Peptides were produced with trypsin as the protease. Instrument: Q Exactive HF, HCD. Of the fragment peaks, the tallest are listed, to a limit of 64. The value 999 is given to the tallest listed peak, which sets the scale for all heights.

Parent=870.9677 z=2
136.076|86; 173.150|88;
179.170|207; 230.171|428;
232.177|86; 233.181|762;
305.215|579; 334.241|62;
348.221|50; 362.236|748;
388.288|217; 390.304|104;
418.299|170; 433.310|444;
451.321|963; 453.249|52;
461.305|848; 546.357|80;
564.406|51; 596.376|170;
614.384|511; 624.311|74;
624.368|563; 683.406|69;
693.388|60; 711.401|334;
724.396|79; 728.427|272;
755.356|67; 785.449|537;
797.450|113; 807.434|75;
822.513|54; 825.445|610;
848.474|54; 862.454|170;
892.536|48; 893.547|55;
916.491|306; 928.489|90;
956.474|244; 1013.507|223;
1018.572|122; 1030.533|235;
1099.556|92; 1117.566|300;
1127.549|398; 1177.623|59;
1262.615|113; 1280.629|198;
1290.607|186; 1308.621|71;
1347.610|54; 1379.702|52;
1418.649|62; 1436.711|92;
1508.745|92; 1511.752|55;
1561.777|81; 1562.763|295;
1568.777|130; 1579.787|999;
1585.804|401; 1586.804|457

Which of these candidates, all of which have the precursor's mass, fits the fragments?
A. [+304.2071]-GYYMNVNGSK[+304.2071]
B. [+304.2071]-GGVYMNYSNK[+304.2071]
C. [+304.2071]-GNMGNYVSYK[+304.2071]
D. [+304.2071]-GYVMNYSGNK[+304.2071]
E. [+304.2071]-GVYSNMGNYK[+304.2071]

[+304.2071]-GVYSNMGNYK[+304.2071], candidate E.

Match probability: 99%
Peaks accounted for: y1+ = 451.321 | y2+ = 614.384 | y3+ = 728.427 | y4+ = 785.449 | y5+ = 916.491 | y6+ = 1030.533 | y7+ = 1117.566 | y8+ = 1280.629 | y9+ = 1379.702 | b1+ = 362.236 | b2+ = 461.305 | b3+ = 624.368 | b4+ = 711.401 | b5+ = 825.445 | b7+ = 1013.507 | b8+ = 1127.549 | b9+ = 1290.607 | y7-H2O+ = 1099.556 | y8-H2O+ = 1262.615 | b4-H2O+ = 693.388 | b5-H2O+ = 807.434 | a1+ = 334.241 | a2+ = 433.310 | a3+ = 596.376 | a4+ = 683.406 | a5+ = 797.450 | parent-NH3++ = 862.454 | Y immonium = 136.076 | whole tag = 305.215